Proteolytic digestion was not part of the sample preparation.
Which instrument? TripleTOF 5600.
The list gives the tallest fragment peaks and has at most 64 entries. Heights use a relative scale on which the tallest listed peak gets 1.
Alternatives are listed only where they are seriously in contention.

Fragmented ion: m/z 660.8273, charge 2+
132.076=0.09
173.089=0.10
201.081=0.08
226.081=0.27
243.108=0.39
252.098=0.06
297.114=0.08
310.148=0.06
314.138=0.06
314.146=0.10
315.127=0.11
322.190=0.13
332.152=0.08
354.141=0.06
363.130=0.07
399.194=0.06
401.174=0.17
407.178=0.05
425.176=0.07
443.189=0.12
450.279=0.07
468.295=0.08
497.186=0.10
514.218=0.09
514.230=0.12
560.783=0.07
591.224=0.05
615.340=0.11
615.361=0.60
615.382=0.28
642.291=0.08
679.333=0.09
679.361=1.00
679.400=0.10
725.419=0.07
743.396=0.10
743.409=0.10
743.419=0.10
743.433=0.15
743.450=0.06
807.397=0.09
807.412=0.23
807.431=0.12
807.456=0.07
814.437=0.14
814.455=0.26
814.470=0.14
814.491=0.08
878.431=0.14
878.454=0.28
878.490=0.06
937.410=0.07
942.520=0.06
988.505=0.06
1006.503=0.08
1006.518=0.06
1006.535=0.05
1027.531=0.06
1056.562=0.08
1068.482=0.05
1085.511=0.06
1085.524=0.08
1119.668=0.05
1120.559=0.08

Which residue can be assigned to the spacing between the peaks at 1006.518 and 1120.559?
A residue mass of 114.043, that of asparagine (N), matches the observed gap of 114.041.

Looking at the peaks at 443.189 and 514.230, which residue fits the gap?
Difference 71.041, in line with alanine (A) (residue mass 71.037).

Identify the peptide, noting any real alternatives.
AENQAQPM[Oxidation]LRF (0.99)

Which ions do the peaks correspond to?
322.190	y2
679.361	y5
807.412	y6
878.454	y7
1006.518	y8
1120.559	y9
560.783	y9²⁺
315.127	b3
443.189	b4
514.230	b5
642.291	b6
615.361	y5-CH4SO
743.419	y6-CH4SO
814.455	y7-CH4SO
942.520	y8-CH4SO
1056.562	y9-CH4SO
297.114	b3-H2O
425.176	b4-H2O
173.089	a2
314.146	int NQA